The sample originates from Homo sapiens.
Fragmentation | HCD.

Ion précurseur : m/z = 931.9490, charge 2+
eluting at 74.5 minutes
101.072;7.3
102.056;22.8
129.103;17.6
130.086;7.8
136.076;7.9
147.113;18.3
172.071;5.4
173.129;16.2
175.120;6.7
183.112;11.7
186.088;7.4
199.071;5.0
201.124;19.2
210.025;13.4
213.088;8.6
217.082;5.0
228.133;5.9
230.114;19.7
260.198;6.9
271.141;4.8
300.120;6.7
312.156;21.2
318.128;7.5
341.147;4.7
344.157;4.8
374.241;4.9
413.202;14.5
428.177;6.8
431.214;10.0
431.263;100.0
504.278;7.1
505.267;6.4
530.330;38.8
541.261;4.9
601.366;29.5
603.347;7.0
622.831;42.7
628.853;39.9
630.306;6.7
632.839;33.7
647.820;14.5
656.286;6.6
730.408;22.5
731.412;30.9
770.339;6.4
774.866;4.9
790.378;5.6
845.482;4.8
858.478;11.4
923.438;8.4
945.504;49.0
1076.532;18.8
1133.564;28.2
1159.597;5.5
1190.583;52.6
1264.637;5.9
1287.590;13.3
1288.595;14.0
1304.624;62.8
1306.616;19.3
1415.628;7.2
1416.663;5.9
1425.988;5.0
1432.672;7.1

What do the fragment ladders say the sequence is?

Precursor record: m/z 931.9490 | charge 2+ | neutral mass 1861.883 Da.

The y series goes from the C-terminus, and its starting value is water plus a proton (19.018):
y1 147.113: +128.095 = K
y2 260.198: +113.085 = L/I
y3 374.241: +114.043 = N
y4 431.263: +57.022 = G
y5 530.330: +99.067 = V
y6 601.366: +71.036 = A
y7 730.408: +129.042 = E
y8 858.478: +128.070 = Q
y9 945.504: +87.026 = S
y10 1076.532: +131.028 = M
y11 1133.564: +57.032 = G
y12 1190.583: +57.019 = G
y13 1304.624: +114.041 = N
y14 1432.672: +128.048 = Q
MH+ exceeds the last y ion by 430.22, corresponding to a gap, not read here

Starting from a proton (1.007), the b series reads from the N-terminus:
b2 201.124: +200.117 = a gap that fits L/I + S, or T + V (order open)
b4 431.214: +230.090 = a gap that fits E + T, or M + V (order open)

These steps get as far as <200.117><230.090>QNGGMSQEAVGNLK, leaving the gaps open. L = Leu or Ile.

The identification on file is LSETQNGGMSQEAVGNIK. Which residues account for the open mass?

LS accounts for the 200.117 gap (calc. 200.116).
ET accounts for the 230.090 gap (calc. 230.090).
Peptide mass: 1861.884 Da (calculated).

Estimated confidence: 0.99
Identified fragments:
  147.113 y1
  260.198 y2
  374.241 y3
  431.263 y4
  530.330 y5
  601.366 y6
  730.408 y7
  858.478 y8
  945.504 y9
  1076.532 y10
  1133.564 y11
  1190.583 y12
  1304.624 y13
  1432.672 y14
  201.124 b2
  431.214 b4
  129.103 y1-H2O
  130.086 y1-NH3
  1287.590 y13-NH3
  183.112 b2-H2O
  312.156 b3-H2O
  413.202 b4-H2O
  541.261 b5-H2O
  656.286 b6-NH3
  770.339 b8-NH3
  1415.628 b14-NH3
  173.129 a2
  923.438 prec-NH3++
  172.071 int(NG)
  199.071 int(SE-H2O)
  217.082 int(SE)
  228.133 int(NI)
  230.114 int(TQ)
  271.141 int(VGN)
  300.120 int(SET-H2O)
  318.128 int(SET)
  344.157 int(TQN)
  101.072 imm(Q)
  102.056 imm(E)
  1288.595 y13-NH3 isotope